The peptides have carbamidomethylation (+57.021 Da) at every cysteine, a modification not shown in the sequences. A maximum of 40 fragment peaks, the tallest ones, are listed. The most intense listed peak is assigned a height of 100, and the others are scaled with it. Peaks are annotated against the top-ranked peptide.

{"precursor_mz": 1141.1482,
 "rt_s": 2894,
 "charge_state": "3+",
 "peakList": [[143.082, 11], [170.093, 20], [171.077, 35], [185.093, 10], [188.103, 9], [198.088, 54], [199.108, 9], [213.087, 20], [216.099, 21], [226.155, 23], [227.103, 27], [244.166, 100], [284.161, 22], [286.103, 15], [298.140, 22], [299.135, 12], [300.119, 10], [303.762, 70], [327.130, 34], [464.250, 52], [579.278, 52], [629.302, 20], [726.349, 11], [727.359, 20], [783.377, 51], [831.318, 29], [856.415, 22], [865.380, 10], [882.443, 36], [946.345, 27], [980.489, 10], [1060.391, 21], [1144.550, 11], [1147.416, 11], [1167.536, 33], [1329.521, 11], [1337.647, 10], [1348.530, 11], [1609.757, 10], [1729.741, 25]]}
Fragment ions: 244.166 [y2 +PK], 464.250 [y4 +GY], 579.278 [y5 +N[Deamidated]], 980.489 [y8 +CKI], 1729.741 [y14], 865.380 [y14^2], 216.099 [b3 +GGT], 226.155 [y2-H2O], 198.088 [b3-H2O], 327.130 [b4-H2O], 188.103 [a3], 298.140 [int(PEA)]
Proposed peptide: GGTEPPSSSEMDDNSLSPEACYECKIN[Deamidated]GYPK at M+1
Reliability: 60%
Observed mass: 3420.423 Da (M+1 peak)

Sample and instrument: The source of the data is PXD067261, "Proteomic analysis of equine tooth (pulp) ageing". The biological material was derived from Equus caballus. Conditions of this sample: material: dental pulp of cheek tooth; extract: guanidine hydrochloride extract. Digestion of the proteins employed trypsin. Spectrometer: Q Exactive HF.